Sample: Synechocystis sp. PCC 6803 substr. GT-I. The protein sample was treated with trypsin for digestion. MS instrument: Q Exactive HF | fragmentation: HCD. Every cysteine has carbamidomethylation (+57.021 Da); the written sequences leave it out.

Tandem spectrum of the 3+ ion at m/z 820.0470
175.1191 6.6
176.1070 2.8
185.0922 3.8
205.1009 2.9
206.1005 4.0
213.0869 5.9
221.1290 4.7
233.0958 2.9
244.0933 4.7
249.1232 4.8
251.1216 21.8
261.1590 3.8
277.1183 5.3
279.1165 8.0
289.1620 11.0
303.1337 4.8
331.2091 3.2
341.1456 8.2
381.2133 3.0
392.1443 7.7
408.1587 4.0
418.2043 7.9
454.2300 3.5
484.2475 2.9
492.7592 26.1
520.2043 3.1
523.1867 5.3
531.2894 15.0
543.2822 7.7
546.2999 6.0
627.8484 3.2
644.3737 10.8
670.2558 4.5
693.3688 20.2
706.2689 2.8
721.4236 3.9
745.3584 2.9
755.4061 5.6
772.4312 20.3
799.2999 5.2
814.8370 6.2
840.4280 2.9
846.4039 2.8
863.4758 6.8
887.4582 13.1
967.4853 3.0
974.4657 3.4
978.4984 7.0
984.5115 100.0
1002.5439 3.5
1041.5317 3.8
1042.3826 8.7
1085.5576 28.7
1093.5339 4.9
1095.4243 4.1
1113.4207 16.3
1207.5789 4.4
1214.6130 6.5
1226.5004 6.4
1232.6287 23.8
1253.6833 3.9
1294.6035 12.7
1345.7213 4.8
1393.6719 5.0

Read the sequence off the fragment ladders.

At charge 3+, a precursor m/z of 820.0470 gives a neutral mass of 2457.119 Da.

The y-ion series, read from the C-terminus, with a start of 19.018 (water plus a proton):
y1 175.1191: +156.1013 = R
y2 289.1620: +114.0429 = N
y3 418.2043: +129.0423 = E
y4 531.2894: +113.0851 = L/I
y5 644.3737: +113.0843 = L/I
y6 772.4312: +128.0575 = Q
y7 887.4582: +115.0270 = D
y8 984.5115: +97.0533 = P
y9 1085.5576: +101.0461 = T
y10 1232.6287: +147.0711 = F
y11 1345.7213: +113.0926 = L/I
Subtracting the last y ion from MH+: 1112.41 = a stretch that the mass alone does not identify

b series (read from the N-terminus; start 1.007, a proton):
b2 279.1165: +278.1092 = a gap, perhaps D + Y, or F + M
b3 408.1587: +129.0422 = E
b4 523.1867: +115.0280 = D
b5 670.2558: +147.0691 = F
b6 799.2999: +129.0441 = E
b8 1042.3826: +243.0827 = a gap, perhaps D + Q, or E + N, or G + W
b9 1113.4207: +71.0381 = A
b10 1226.5004: +113.0797 = L/I

So far the sequence reads [278.1092 Da]EDFE[243.0827 Da]ALFTPDQLLENR, with masses in place of the unread parts. L is written for L/I.

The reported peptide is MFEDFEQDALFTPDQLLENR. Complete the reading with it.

278.1092 = MF (calculated 278.109)
243.0827 = QD (calculated 243.086)
The whole peptide comes to 2457.116 Da, against 2457.119 measured.

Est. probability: 99%
What each peak is:
175.12	y1
289.16	y2
418.20	y3
531.29	y4
644.37	y5
772.43	y6
887.46	y7
984.51	y8
492.76	y8 2+
1085.56	y9
543.28	y9 2+
1232.63	y10
1345.72	y11
279.12	b2
408.16	b3
523.19	b4
670.26	b5
799.30	b6
1042.38	b8
1113.42	b9
1226.50	b10
755.41	y6-NH3
967.49	y8-NH3
484.25	y8-NH3 2+
1214.61	y10-H2O
251.12	a2
185.09	internal PD-CO
213.09	internal PD
221.13	internal FT-CO
244.09	internal QD
249.12	internal FT
261.16	internal LF
277.12	internal FE
341.15	internal PDQ
392.14	internal FED
454.23	internal PDQL
520.20	internal DFEQ